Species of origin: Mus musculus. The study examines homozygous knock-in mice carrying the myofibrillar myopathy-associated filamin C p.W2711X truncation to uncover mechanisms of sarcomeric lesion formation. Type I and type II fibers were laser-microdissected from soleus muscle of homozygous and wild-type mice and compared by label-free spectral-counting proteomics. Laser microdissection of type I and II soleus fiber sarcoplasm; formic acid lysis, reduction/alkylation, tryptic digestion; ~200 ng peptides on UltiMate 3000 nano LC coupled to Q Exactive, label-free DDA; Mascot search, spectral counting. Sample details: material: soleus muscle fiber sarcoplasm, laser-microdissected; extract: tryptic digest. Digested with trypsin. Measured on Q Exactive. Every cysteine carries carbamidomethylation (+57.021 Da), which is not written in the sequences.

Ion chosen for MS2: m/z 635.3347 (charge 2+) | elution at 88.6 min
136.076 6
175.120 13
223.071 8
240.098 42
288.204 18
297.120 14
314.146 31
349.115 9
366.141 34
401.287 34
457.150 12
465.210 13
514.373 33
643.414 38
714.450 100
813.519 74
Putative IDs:
1) [Gln->pyro-Glu]-QQGCVAELLLR - 0.99
Mass error: +0.1 ppm
Matched intensity: 80%
From protein: Obscurin (Obscn, A2AAJ9)
Protein's organism: Mus musculus
Residues whose order the peaks leave open: Q1-Q2
Ion assignments:
136.076 6 none
175.120 13 y1
223.071 8 b2-NH3
240.098 42 b2
288.204 18 y2
297.120 14 b3
314.146 31 none
349.115 9 none
366.141 34 none
401.287 34 y3
457.150 12 b4
465.210 13 none
514.373 33 y4
643.414 38 y5
714.450 100 y6
813.519 74 y7